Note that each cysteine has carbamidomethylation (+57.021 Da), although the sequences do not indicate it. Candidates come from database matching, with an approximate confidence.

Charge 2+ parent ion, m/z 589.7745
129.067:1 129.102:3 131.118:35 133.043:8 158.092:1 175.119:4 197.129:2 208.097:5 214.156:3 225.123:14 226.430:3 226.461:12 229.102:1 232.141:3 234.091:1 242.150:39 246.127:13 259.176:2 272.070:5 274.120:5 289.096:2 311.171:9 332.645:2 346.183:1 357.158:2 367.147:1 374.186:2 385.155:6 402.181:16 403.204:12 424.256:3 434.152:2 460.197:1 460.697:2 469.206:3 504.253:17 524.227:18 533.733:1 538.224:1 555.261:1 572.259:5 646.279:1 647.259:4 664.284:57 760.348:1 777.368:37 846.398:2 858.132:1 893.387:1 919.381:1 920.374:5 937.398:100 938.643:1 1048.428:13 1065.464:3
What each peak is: 175.12 y1; 232.14 y2; 346.18 y3; 403.20 y4; 504.25 y5; 664.28 y6; 332.65 y6++; 777.37 y7; 937.40 y8; 469.21 y8++; 1065.46 y9; 242.15 b2; 402.18 b3; 158.09 y1-NH3; 646.28 y6-H2O; 647.26 y6-NH3; 760.35 y7-NH3; 919.38 y8-H2O; 920.37 y8-NH3; 460.20 y8-H2O++; 1048.43 y9-NH3; 524.23 y9-H2O++; 225.12 b2-NH3; 385.16 b3-NH3; 214.16 a2; 374.19 a3; 246.13 internal CI-CO; 274.12 internal CI; 289.10 internal QC; 434.15 internal CIC; 133.04 imm C(cam)
Potential peptides: {"LQCICTGNGR": 0.99}
Modified residues: only the fixed ones; Chemical formula: C45H79N17O16S2; Error: +1.0 ppm; Matched intensity: 80%; Observed mass: 1177.534 Da

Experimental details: The biological source of the sample is Homo sapiens. Sample details: material: decellularized placental extracellular matrix. Digestion of the proteins employed trypsin. MS used: Orbitrap Exploris 480.